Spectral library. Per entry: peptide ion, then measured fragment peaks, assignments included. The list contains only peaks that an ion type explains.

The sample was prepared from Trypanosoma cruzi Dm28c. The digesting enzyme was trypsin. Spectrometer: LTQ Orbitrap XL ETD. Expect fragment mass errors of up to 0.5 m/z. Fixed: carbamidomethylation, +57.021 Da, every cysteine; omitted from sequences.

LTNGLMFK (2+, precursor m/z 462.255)
m/z 187.13 (I=13) a2
m/z 215.11 (I=21) b2
m/z 276.15 (I=4) y2-H2O
m/z 294.20 (I=8) y2
m/z 311.22 (I=6) b3-H2O
m/z 405.69 (I=9) y7++
m/z 425.25 (I=10) y3
m/z 595.37 (I=22) y5
m/z 709.45 (I=100) y6
m/z 710.47 (I=25) y6 M+1
m/z 792.47 (I=5) y7-H2O
m/z 810.56 (I=25) y7
m/z 811.51 (I=7) y7 M+1
Estimated confidence: confident

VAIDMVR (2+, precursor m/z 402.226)
m/z 143.07 (I=11) a2
m/z 171.07 (I=28) b2
m/z 175.09 (I=4) y1
m/z 266.12 (I=3) b3-H2O
m/z 274.21 (I=4) y2
m/z 284.24 (I=5) b3
m/z 317.30 (I=18) y5++
m/z 405.32 (I=4) y3
m/z 520.37 (I=44) y4
m/z 521.38 (I=8) y4 M+1
m/z 629.54 (I=2) b6
m/z 633.45 (I=100) y5
m/z 634.43 (I=22) y5 M+1
m/z 704.54 (I=13) y6
m/z 705.62 (I=4) y6 M+1
Estimated confidence: confident